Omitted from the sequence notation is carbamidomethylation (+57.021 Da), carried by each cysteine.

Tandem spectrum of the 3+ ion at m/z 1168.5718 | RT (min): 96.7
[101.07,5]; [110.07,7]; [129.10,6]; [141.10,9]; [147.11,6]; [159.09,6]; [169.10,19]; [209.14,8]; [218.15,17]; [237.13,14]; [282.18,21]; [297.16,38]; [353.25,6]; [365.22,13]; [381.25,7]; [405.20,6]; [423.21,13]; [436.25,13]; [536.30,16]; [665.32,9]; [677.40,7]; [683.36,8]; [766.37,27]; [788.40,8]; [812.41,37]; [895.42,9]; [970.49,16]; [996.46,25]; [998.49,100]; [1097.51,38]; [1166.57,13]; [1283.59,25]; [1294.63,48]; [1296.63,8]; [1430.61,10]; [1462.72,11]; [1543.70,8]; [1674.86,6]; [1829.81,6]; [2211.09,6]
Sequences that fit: {"HVWIFEWPAQPALVGTQIM[Oxidation]WTTETNDAFAK": "99%"}
Modifications: oxidation on M19
Monoisotopic mass: 3502.7020 Da
Precursor mass error: -2.4 ppm
Backbone bonds with an ion: 23 of 29
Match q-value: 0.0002
Precursor neutral mass: 3502.694 Da
Order taken from the database: H1-V2, P8-A9, P11-A12, G15-Q17, N25-D26
Peaks accounted for: 147.11: y1+, 218.15: y2+, 365.22: y3+, 436.25: y4+, 665.32: y6+, 766.37: y7+, 895.42: y8+, 996.46: y9+, 1097.51: y10+, 1283.59: y11+, 1430.61: y12+, 1543.70: y13+, 237.13: b2+, 423.21: b3+, 536.30: b4+, 683.36: b5+, 812.41: b6+, 998.49: b7+, 1166.57: b9+, 1294.63: b10+, 1462.72: b12+, 788.40: b13++, 1674.86: b14+, 129.10: y1-H2O+, 405.20: b3-H2O+, 1296.63: b22-NH3++, 209.14: a2+, 970.49: a7+, 141.10: PA-CO internal, 169.10: PA internal, 282.18: PAL internal, 297.16: PAQ internal, 381.25: PALV internal, 101.07: imm(Q), 110.07: imm(H), 159.09: imm(W)

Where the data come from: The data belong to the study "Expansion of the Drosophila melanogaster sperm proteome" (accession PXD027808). Material from Drosophila melanogaster was analysed. Proteins were proteolysed with trypsin. The experiment used Q Exactive as its mass spectrometer.